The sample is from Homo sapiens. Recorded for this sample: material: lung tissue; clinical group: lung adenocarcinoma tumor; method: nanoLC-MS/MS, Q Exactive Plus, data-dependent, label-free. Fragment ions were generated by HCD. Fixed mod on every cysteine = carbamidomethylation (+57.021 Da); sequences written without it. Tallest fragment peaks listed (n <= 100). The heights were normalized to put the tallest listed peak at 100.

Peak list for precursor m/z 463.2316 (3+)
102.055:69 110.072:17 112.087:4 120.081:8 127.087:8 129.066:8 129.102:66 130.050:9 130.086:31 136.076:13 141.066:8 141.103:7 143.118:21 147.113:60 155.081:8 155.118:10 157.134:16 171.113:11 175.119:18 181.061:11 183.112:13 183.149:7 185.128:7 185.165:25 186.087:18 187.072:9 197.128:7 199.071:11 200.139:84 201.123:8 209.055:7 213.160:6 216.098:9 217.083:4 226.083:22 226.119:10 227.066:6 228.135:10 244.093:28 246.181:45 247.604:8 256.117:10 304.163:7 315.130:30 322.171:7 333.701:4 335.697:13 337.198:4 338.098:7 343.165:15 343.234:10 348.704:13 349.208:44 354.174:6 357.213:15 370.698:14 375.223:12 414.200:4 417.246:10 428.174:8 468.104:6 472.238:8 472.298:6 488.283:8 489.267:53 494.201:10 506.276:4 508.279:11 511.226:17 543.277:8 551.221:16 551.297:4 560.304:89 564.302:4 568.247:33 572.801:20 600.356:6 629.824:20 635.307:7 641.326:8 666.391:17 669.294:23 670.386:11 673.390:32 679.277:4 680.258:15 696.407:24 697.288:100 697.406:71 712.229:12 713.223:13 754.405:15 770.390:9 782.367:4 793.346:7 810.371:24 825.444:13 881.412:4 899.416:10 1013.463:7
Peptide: ENERGELANEVK
Chance of being right: 0.99
Theoretical neutral mass: 1386.6739 Da | Precursor error: -0.7 ppm | Cleavages seen: 9 of 11 | Source protein: Myosin-9 (MYH9, P35579) | Location: 1223-1234 | Species: Homo sapiens | Residues the ladder does not order: R4-E6
Marked peaks:
102.055	a1
112.087	R-NH3 immonium
129.102	y1-H2O
130.086	y1-NH3
147.113	y1
157.134	int LA-CO
185.128	int LA
186.087	int AN
187.072	int GE
216.098	a2
226.083	b2-H2O
227.066	b2-NH3
244.093	b2
246.181	y2
256.117	b4-H2O 2+
315.130	int ANE
337.198	y6 2+
357.213	y3-H2O
375.223	y3
414.200	int ANEV
472.238	y4-NH3
489.267	y4
508.279	y9 2+
511.226	b4-H2O
543.277	y5-NH3
560.304	y5
568.247	b5-H2O
572.801	y10 2+
629.824	y11 2+
673.390	y6
697.288	b6-H2O
810.371	b7-H2O
881.412	b8-H2O
899.416	b8
1013.463	b9